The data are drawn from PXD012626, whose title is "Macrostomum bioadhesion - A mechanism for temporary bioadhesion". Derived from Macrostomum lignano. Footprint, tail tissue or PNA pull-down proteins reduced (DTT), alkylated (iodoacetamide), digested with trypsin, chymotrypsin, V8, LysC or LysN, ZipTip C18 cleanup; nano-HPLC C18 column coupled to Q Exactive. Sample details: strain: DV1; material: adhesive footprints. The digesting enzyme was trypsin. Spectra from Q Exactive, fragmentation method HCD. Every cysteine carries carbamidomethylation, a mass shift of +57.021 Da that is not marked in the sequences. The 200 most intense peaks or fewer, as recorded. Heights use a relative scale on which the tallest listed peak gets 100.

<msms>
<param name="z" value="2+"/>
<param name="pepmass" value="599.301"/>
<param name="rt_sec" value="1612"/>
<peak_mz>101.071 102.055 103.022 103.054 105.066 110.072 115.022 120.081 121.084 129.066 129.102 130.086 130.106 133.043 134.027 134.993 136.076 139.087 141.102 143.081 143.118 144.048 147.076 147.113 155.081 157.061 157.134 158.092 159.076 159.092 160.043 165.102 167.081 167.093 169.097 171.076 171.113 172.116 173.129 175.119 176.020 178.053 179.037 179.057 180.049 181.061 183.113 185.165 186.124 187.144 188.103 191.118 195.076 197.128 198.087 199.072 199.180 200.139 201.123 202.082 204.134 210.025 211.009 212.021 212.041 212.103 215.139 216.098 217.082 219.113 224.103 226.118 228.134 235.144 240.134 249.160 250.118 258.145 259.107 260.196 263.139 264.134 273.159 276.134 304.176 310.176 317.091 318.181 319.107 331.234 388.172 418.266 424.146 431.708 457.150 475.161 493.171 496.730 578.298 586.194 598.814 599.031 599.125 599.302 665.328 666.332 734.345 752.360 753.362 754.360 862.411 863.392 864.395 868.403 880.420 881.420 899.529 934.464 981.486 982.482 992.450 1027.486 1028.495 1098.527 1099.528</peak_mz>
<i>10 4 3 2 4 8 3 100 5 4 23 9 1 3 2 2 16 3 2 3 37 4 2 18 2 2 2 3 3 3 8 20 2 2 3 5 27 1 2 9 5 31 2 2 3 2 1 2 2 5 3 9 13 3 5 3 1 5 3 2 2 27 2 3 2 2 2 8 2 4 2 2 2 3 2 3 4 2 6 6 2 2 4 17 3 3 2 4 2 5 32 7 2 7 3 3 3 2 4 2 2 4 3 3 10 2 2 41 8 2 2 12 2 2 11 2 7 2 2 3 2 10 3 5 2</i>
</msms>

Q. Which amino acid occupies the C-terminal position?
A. Lysine, K.

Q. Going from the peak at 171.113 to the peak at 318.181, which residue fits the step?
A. Gap of 147.068 observed, consistent with residue mass 147.068 for phenylalanine (F).

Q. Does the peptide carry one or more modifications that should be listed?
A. Nope.

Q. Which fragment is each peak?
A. imm(Q) = 101.071, imm(F) = 120.081, imm(F) iso1 = 121.084, y1-H2O = 129.102, y1-NH3 = 130.086, y1-H2O iso1 = 130.106, imm(C(cam)) = 133.043, a2 = 143.118, y1 = 147.113, internal SA = 159.076, b2 = 171.113, b2 iso1 = 172.116, internal QS-CO = 188.103, internal AF-CO = 191.118, internal QS-H2O = 198.087, internal QS = 216.098, internal AF = 219.113, y2 = 260.196, internal FQ = 276.134, b3 = 318.181, internal CSA = 319.107, y3 = 331.234, y4 = 418.266, y8-H2O²⁺ = 431.708, y5 = 578.298, parent²⁺ = 599.302, y6 = 665.328, y6 iso1 = 666.332, y7-H2O = 734.345, y7 = 752.360, y7 iso1 = 753.362, y7 iso2 = 754.360, y8-H2O = 862.411, y8-NH3 = 863.392, y8-NH3 iso1 = 864.395, y8 = 880.420, y8 iso1 = 881.420, y9 = 1027.486, y9 iso1 = 1028.495, y10 = 1098.527, y10 iso1 = 1099.528

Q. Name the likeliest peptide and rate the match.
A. VAFQSSCSALK, 0.99

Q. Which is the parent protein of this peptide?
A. Fibrinogen C-terminal domain-containing protein (A0A1I8J3T0), residues 62 to 72.

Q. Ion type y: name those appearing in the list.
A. y1, y2, y3, y4, y5, y6, y7, y8, y9 and y10.

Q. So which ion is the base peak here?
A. The ion imm(F) accounts for m/z 120.081: the immonium ion of phenylalanine.

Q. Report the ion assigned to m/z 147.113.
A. mz=147.113; ion=y1; description=the last residue (K), charge 1+